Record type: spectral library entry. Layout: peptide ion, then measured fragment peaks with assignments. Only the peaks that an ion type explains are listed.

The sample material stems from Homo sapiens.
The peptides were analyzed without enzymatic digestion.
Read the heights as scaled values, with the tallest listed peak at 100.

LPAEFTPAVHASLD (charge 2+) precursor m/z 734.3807
110.072 100 immonium H
183.149 49 a2
211.144 55 b2
229.119 19 y2-18
282.181 19 b3
298.140 62 PAE internal
411.224 23 b4
417.213 12 FTPA internal
445.210 14 PAEF internal
542.256 35 y5
546.258 17 PAEFT internal
641.329 12 y6
809.415 86 y8
910.460 27 y9
926.492 22 b9
1057.535 32 y10
1063.553 43 b10
1221.625 37 b12
1257.609 29 y12
1354.659 37 y13
Confidence: firm, 99%

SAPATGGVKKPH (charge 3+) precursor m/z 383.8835
110.072 29 immonium H
131.082 51 a2
156.077 12 y1
159.077 15 b2
235.119 7 y2-18
253.130 16 y2
361.718 9 y7(2+)
381.225 5 y3
722.431 6 y7
823.477 40 y8
894.514 51 y9
991.568 100 y10
Confidence: firm, 99%